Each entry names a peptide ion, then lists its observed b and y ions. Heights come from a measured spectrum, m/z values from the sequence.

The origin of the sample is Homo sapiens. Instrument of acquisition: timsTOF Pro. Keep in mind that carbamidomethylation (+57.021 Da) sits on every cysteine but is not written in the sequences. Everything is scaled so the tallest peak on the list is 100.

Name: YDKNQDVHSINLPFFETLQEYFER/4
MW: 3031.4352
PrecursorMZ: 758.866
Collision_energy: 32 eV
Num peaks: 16
304.162 61 y2
451.230 63 y3
614.293 69 y4
657.807 56 b11++
714.349 60 b12++
743.336 40 y5
754.856 79 y11++
762.876 72 b13++
764.321 60 b6
836.410 100 b14++
871.394 70 y6
974.465 17 b16++
984.479 17 y7
1000.448 62 b8
1024.989 50 b17++
1214.569 57 y9

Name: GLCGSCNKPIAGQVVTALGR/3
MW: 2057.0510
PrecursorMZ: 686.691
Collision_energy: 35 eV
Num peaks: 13
517.309 100 y5
591.354 51 y12++
616.378 95 y6
655.401 48 y13++
672.313 59 b13++
715.446 42 y7
864.465 46 y17++
877.365 24 b8
900.526 57 y9
944.480 55 y18++
971.563 66 y10
1158.539 57 b11
1181.700 67 y12

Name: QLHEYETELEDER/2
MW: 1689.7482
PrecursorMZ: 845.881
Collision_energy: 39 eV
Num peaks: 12
304.162 100 y2
379.209 90 b3
508.251 32 b4
548.231 78 y4
661.315 37 y5
800.357 29 b6
891.405 43 y7
901.405 42 b7
1020.448 87 y8
1183.511 45 y9
1312.554 59 y10
1449.613 20 y11